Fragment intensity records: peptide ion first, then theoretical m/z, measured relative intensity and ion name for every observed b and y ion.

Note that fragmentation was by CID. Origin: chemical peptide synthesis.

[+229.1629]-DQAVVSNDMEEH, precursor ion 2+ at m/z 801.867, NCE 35
285.119	8	y2
345.197	12	b1
414.162	5	y3
473.256	11	b2
544.293	23	b3
545.202	32	y4
565.743	1	y10++
643.361	71	b4
660.229	12	y5
742.430	89	b5
774.272	9	y6
829.462	15	b6
861.304	37	y7
943.505	17	b7
960.373	26	y8
1058.532	73	b8
1059.441	35	y9
1130.478	6	y10
1189.572	24	b9
1258.537	4	y11
1318.615	55	b10
1447.657	100	b11

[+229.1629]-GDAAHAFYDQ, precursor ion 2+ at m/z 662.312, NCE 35
262.103	2	y2
341.180	7	b5++
376.698	21	b6++
402.219	3	b2
425.167	3	y3
426.188	2	y7++
450.232	17	b7++
473.256	3	b3
531.764	18	b8++
544.293	9	b4
572.235	5	y4
589.277	100	b9++
643.272	7	y5
681.352	10	b5
752.389	11	b6
780.331	2	y6
899.457	8	b7
922.405	3	y8
1062.521	1	b8
1177.548	7	b9

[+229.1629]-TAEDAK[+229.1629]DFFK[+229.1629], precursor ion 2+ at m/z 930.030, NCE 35
331.218	3	b1
376.276	16	y1
402.255	2	b2
523.344	7	y2
531.298	9	b3
537.813	3	b6++
571.852	3	y5++
595.327	20	b7++
607.371	64	y6++
646.325	66	b4
664.884	11	y7++
668.861	4	b8++
670.413	100	y3
717.362	5	b5
729.406	3	y8++
742.395	7	b9++
764.924	7	y9++
785.440	14	y4
1074.620	13	b6
1142.697	9	y5
1189.646	97	b7
1213.734	81	y6
1328.761	13	y7
1336.715	7	b8
1457.804	5	y8
1483.783	11	b9
1528.841	8	y9

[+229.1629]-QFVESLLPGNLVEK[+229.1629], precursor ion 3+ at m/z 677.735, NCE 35
359.239	2	y4++
376.276	30	y1
416.260	2	y5++
444.771	1	y6++
493.298	63	y7++
505.318	50	y2
549.840	12	y8++
604.387	46	y3
606.382	4	y9++
649.898	17	y10++
714.419	100	y11++
717.471	5	y4
733.408	3	b4
820.440	9	b5
831.514	2	y5
837.487	1	y13++
888.535	4	y6
933.524	24	b6
985.588	45	y7
1046.608	51	b7
1098.672	2	y8
1200.683	2	b9

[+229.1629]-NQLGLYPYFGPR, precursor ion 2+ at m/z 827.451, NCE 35
272.172	4	y2
329.193	9	y3
344.213	27	b1
450.224	2	y7++
472.272	49	b2
476.262	10	y4
585.356	48	b3
591.819	2	y10++
639.325	5	y5
642.377	34	b4
655.848	6	y11++
736.378	72	y6
755.461	64	b5
899.441	50	y7
918.525	91	b6
1012.525	18	y8
1015.577	4	b7
1069.547	100	y9
1178.641	13	b8
1182.631	42	y10
1310.689	32	y11
1325.709	17	b9
1382.731	15	b10
1479.783	8	b11

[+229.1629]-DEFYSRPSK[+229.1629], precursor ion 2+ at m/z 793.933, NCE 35
345.197	7	b1
376.276	3	y1
463.308	1	y2
474.240	8	b2
514.256	1	b6++
557.316	16	y7++
560.361	18	y3
621.838	100	y8++
716.462	6	y4
784.371	2	b4
803.494	4	y5
871.404	2	b5
966.557	5	y6
1027.505	8	b6
1113.625	9	y7
1211.589	1	b8
1242.668	5	y8

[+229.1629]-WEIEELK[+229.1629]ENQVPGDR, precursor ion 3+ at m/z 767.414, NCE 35
290.146	1	y2
393.199	1	y7++
416.250	7	b1
444.220	31	y4
457.720	2	y8++
543.289	9	y5
545.292	23	b2
636.349	32	y9++
658.376	12	b3
671.347	9	y6
692.891	31	y10++
693.905	36	b7++
757.412	7	y11++
785.390	17	y7
787.419	17	b4
815.448	20	b9++
821.934	12	y12++
878.476	28	y13++
879.477	70	b10++
914.433	17	y8
916.461	19	b5
929.012	42	b11++
942.997	24	y14++
977.538	3	b12++
1006.049	5	b13++
1029.545	6	b6
1063.562	100	b14++
1271.691	1	y9
1384.775	1	y10
1386.803	1	b7

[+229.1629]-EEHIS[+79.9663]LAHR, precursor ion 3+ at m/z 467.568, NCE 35
156.593	2	y2++
175.119	29	y1
192.111	1	y3++
248.653	15	y4++
312.178	19	y2
313.161	84	b3++
332.152	3	y5++
359.213	26	b1
369.703	46	b4++
383.215	27	y3
388.694	12	y6++
453.202	49	b5++
457.224	17	y7++
488.255	23	b2
496.299	35	y4
509.744	2	b6++
521.745	8	y8++
545.263	10	b7++
613.792	27	b8++
625.314	100	b3
663.297	21	y5
738.398	5	b4
776.381	4	y6
1089.518	2	b7

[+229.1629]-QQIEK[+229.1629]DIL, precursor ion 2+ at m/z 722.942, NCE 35
358.229	6	b1
359.239	1	y4++
486.287	7	b2
543.340	6	b5++
544.332	4	y7++
599.371	6	b3
600.853	100	b6++
657.395	38	b7++
717.471	4	y4
728.414	4	b4
846.513	7	y5
959.597	6	y6
1087.656	6	y7

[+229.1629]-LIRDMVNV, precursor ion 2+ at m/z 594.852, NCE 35
232.129	3	y2
343.254	17	b1
364.237	24	b4++
367.187	1	y6++
429.757	6	b5++
456.338	4	b2
462.238	1	y4
479.291	11	b6++
536.313	100	b7++
577.265	23	y5
727.466	4	b4
733.366	2	y6
846.450	7	y7
858.507	2	b5
957.575	5	b6
1071.618	1	b7

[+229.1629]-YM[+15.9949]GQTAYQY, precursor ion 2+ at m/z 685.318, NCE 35
310.140	17	y2
393.234	2	b1
473.203	19	y3
540.269	4	b2
544.240	14	y4
597.290	2	b3
645.288	6	y5
725.349	11	b4
826.397	10	b5
830.368	9	y7
897.434	100	b6
977.403	1	y8
1060.497	48	b7
1188.556	2	b8

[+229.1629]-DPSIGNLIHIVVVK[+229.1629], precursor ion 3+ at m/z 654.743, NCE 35
345.197	11	b1
376.276	24	y1
462.316	23	y6++
475.344	41	y2
518.858	2	y7++
529.282	2	b3
574.413	60	y3
575.400	19	y8++
588.832	94	b9++
632.421	3	y9++
642.366	2	b4
645.374	39	b10++
673.481	100	y4
694.909	75	b11++
699.387	2	b5
744.443	49	b12++
786.565	40	y5
793.977	16	b13++
809.516	17	y13++
813.430	12	b6
923.624	18	y6
926.514	19	b7
1036.708	1	y7
1039.599	56	b8
1149.792	1	y8